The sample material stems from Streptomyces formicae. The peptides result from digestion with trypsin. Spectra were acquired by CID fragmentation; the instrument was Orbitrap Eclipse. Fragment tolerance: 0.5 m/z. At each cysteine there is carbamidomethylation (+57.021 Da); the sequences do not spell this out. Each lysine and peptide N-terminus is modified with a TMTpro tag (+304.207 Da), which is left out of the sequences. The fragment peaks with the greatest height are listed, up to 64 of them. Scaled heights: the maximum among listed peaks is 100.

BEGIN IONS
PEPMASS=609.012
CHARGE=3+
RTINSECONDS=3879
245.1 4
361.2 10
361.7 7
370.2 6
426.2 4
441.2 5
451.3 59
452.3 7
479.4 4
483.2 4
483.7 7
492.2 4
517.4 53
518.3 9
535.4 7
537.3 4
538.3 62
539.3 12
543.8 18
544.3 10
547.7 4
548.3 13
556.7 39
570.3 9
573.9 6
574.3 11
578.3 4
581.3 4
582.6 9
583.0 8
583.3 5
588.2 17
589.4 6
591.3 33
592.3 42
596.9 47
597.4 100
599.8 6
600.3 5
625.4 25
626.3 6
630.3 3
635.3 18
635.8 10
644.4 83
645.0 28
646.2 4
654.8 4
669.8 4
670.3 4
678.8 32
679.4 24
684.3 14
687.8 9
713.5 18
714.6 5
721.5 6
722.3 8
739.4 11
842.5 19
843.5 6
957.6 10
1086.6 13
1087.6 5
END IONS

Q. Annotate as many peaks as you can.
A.
451.3,y1
538.3,y2
625.4,y3
739.4,y4
370.2,y4^2
492.2,y6^2
556.7,y7^2
654.8,y9^2
517.4,b2
713.5,b4
842.5,b5
957.6,b6
479.4,b6^2
1086.6,b7
543.8,b7^2
644.4,b9^2
687.8,b10^2
721.5,y4-H2O
635.3,b9-H2O^2
678.8,b10-H2O^2
597.4,y8-H2O^2 or b3-NH3
452.3,y1 iso1
518.3,b2 iso1
539.3,y2 iso1
626.3,y3 iso1
714.6,b4 iso1
843.5,b5 iso1
1087.6,b7 iso1

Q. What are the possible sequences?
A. LVPVEDENSSK
Estimated probability: 99%

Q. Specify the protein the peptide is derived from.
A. Dihydrolipoyl dehydrogenase (KY5_2165, A0A291Q6R6), residues 207 to 217; it is shared, with other genes numbering 1.

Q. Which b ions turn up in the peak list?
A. b2, b4, b5, b6, b7, b9 and b10.

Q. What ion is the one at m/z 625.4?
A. The signal at m/z 625.4 corresponds to y3, namely the last 3 residues (SSK), charge 1+.